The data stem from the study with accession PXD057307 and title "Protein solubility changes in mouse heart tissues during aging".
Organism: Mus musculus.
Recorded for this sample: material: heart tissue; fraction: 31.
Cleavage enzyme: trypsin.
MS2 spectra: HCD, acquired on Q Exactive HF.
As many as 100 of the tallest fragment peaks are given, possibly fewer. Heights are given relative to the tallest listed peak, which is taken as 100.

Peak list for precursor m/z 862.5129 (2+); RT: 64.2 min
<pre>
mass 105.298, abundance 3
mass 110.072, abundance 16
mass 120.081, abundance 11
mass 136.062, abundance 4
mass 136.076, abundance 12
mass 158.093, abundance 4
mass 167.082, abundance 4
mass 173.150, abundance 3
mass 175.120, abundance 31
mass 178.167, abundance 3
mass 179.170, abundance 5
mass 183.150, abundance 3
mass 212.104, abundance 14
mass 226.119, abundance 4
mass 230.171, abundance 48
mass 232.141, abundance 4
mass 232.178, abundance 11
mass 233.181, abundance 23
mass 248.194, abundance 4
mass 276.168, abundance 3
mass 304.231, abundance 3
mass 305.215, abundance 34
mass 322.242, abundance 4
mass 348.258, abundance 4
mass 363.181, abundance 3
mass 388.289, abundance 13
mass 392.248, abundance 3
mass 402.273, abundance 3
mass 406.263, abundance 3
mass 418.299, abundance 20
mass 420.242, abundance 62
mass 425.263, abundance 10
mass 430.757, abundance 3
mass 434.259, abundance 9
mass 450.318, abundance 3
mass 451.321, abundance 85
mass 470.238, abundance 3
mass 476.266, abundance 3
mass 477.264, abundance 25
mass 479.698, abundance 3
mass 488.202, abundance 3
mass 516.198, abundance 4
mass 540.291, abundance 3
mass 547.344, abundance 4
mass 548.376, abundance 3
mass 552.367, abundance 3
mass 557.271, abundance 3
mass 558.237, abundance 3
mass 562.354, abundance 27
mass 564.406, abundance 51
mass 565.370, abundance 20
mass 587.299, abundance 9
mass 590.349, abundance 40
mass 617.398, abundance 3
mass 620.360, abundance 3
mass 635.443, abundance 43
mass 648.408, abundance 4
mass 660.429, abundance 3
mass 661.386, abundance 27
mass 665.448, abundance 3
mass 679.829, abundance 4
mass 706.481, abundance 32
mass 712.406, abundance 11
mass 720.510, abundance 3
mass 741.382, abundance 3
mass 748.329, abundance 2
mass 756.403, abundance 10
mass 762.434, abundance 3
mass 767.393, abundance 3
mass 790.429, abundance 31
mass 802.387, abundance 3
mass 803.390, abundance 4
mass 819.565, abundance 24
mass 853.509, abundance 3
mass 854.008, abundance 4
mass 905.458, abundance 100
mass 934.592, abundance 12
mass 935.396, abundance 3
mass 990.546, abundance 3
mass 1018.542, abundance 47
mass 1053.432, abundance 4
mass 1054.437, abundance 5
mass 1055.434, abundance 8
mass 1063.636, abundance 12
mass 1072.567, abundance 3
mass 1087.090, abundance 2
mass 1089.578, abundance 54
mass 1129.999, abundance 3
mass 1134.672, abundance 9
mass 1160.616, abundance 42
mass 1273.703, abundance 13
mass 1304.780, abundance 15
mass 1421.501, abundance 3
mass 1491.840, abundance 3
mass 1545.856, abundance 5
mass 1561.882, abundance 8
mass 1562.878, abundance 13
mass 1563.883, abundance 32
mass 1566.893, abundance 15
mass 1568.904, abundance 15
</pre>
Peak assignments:
cleaved tag	305.215
a1+	392.248
b1+	420.242
y1+	451.321
b2+	477.264
a3+	562.354
y2+	564.406
b3+	590.349
y3+	635.443
b4+	661.386
y4+	706.481
a5+	762.434
b5+	790.429
y5+	819.565
p-H2O++	853.509
p-H2O++ M+1	854.008
b6+	905.458
y6+	934.592
a7+	990.546
b7+	1018.542
y7+	1063.636
b8+	1089.578
y8+	1134.672
b9+	1160.616
b10+	1273.703
y10+	1304.780
Top candidate: (tmtpro)-DGLAEDLAALK(tmtpro) (99%)
Mods: a TMTpro tag on the N-terminus and a TMTpro tag on K11; Formula: C64[13C]14H132N14[15N]4O24; Calculated monoisotopic mass: 1723.0013 Da; Cleavages seen: 10 of 10; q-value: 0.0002; From protein: Peripherin (Prph, P15331); Protein positions: 174-184; Precursor neutral mass: 1723.011 Da; Stretches of unproven order: none